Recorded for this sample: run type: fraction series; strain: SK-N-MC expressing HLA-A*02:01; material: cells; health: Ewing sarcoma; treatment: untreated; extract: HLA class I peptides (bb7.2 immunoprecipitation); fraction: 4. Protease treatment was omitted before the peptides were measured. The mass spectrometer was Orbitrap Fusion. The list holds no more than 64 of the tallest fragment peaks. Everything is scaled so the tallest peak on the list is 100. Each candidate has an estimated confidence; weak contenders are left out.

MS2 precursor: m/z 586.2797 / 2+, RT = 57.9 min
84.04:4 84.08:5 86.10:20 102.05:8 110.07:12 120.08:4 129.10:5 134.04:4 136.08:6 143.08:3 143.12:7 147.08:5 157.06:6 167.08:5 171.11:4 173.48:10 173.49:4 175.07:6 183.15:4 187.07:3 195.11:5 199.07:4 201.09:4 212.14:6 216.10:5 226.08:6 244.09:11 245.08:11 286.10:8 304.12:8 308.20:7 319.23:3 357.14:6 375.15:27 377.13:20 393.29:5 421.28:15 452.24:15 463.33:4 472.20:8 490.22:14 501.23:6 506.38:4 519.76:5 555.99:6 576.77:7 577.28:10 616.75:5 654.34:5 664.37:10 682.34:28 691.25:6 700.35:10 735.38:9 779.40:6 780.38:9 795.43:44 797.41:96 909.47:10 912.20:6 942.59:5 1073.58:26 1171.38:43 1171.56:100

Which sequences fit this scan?
1. SSEAPPLINED, 99%

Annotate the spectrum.
- E-H2O immonium, 84.04
- L/I immonium, 86.10
- E immonium, 102.05
- y1, 134.04
- a2, 147.08
- b2-H2O, 157.06
- b2, 175.07
- internal PP, 195.11
- internal EA, 201.09
- internal NE-CO, 216.10
- internal NE-H2O, 226.08
- internal NE, 244.09
- y2-H2O, 245.08
- b3-H2O, 286.10
- b3, 304.12
- internal PPL, 308.20
- b4-H2O, 357.14
- b4, 375.15
- y3, 377.13
- internal PPLI, 421.28
- b5, 472.20
- y4, 490.22
- prec-H2O²⁺, 577.28
- internal PPLINE, 664.37
- b7, 682.34
- y6, 700.35
- y7-H2O, 779.40
- y7-NH3, 780.38
- b8, 795.43
- y7, 797.41
- b9, 909.47
- prec, 1171.56

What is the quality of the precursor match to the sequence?
Against the calculated m/z of 586.2775, the error is +3.8 ppm.

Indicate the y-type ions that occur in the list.
y1, y3, y4, y6 and y7.

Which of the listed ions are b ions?
b2, b3, b4, b5, b7, b8 and b9.